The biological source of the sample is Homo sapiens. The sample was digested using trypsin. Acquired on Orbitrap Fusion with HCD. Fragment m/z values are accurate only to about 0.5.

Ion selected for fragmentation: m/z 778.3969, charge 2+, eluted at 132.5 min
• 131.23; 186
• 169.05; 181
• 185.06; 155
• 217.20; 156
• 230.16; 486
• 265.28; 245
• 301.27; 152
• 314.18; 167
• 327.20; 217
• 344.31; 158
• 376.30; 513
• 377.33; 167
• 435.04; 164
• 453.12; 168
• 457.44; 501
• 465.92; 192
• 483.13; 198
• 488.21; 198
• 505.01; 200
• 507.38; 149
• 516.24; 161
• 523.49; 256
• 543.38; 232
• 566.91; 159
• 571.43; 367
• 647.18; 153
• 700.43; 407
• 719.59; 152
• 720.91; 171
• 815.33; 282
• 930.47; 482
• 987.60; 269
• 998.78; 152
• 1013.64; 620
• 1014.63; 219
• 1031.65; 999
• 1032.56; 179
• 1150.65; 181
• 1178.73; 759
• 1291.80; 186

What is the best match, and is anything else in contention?
[TMT6plex]-NLNEDDTFLVF
Match probability: 99%

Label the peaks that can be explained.
y2 = 265.28 | b1 = 344.31 | b2 = 457.44 | y4-18 = 507.38 | a3 = 543.38 | b3 = 571.43 | b4 = 700.43 | b5 = 815.33 | b6 = 930.47 | b7-18 = 1013.64 | b7 = 1031.65 | b7 isotope = 1032.56 | a8 = 1150.65 | b8 = 1178.73 | b9 = 1291.80

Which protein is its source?
Neurolysin, mitochondrial (NLN, Q9BYT8), residues 205 to 215.

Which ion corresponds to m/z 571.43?
That peak, m/z 571.43, is b3: the first 3 residues (NLN), charge 1+.

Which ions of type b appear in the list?
b1, b2, b3, b4, b5, b6, b7, b8 and b9.